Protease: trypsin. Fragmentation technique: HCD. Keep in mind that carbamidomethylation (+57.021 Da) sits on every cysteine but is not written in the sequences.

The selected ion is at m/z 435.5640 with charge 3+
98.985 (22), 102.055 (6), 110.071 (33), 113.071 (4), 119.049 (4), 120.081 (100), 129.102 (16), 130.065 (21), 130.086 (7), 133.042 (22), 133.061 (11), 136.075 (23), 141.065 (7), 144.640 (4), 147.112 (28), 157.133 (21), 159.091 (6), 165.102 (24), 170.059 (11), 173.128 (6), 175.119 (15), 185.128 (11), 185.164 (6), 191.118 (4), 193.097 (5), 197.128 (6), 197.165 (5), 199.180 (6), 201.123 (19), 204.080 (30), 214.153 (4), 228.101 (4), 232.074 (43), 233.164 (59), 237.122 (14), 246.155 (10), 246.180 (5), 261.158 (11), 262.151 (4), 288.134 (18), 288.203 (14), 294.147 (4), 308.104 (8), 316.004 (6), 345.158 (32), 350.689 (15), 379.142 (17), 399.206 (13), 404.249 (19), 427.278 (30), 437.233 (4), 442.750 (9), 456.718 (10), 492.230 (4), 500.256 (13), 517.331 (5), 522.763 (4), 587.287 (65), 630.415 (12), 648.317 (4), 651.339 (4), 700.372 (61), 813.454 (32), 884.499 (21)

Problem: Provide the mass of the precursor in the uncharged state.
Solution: The neutral mass is 1303.670 Da, from (m/z − 1.00728) × 3.

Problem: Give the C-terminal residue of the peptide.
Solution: R (arginine).

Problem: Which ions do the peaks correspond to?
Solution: 175.119 y_1 +R, 262.151 y_2 +S, 399.206 y_3 +H, 500.256 y_4 +T, 587.287 y_5 +S, 294.147 y_5++, 700.372 y_6 +L, 350.689 y_6++, 813.454 y_7 +I, 884.499 y_8 +A, 442.750 y_8++, 522.763 y_9++ +C, 261.158 b_2 +IF, 492.230 b_4 +CA, 233.164 a_2, 157.133 internal AI-CO, 173.128 internal LS-CO, 185.128 internal AI, 201.123 internal LS, 204.080 internal CA-CO, 232.074 internal CA, 308.104 internal FC, 345.158 internal CAI, 379.142 internal FCA, 110.071 H immonium, 120.081 F immonium, 133.042 C(cam) immonium

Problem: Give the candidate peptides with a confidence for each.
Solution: IFCAILSTHSR
ID confidence: high

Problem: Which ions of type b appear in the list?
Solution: b2 and b4.

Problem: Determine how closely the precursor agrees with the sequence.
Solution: Expected m/z 435.5642; deviation -0.4 ppm.